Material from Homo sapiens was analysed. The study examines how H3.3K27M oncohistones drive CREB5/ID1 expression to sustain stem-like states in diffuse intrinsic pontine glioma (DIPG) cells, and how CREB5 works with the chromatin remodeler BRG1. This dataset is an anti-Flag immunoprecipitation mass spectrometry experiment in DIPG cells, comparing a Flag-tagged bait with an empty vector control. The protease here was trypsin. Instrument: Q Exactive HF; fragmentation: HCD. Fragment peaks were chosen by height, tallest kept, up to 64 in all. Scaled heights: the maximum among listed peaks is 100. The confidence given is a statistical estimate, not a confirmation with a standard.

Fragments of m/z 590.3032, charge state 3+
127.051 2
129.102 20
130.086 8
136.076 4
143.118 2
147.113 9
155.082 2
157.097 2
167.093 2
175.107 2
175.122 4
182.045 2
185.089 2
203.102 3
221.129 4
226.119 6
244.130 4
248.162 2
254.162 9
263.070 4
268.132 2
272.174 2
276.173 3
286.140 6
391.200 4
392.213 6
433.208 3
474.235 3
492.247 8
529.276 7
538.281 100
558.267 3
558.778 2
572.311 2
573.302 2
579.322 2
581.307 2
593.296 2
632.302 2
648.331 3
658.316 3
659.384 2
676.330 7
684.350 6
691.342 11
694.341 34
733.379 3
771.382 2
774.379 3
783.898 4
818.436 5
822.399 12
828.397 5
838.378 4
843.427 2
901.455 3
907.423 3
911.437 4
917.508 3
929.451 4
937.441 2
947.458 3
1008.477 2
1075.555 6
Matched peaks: 538.281 (y10++) | 694.341 (b6) | 129.102 (y1-H2O) | 822.399 (y8) | 147.113 (y1) | 254.162 (int. PR) | 130.086 (y1-NH3) | 492.247 (int. TFKD) | 529.276 (y10-H2O++) | 676.330 (b6-H2O) | 1075.555 (y10) | 392.213 (y4) | 286.140 (b3-H2O) | 684.350 (int. PRPGFE) | 391.200 (int. FKD) | 783.898 (y14++) | 244.130 (int. KD) | 276.173 (int. FK) | 203.102 (b2) | 433.208 (b4-H2O) | 733.379 (y13++) | 155.082 (int. PG) | 248.162 (y2) | 185.089 (b2-H2O) | 175.107 (a2) | 579.322 (b5)
Candidate: TTTFKDPRPGFESGTK
Estimated probability: 99%
PTMs: none
Calculated mass: 1767.8792 Da
Error: +4.9 ppm
Matched intensity: 70%
Cleavages seen: 8 of 15
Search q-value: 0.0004
Protein: NEDD4-like E3 ubiquitin-protein ligase WWP2 (WWP2, O00308)
Measured neutral mass: 1767.888 Da
Order not shown by the fragments: F4-K5, P7-R8, P9-E12, S13-G14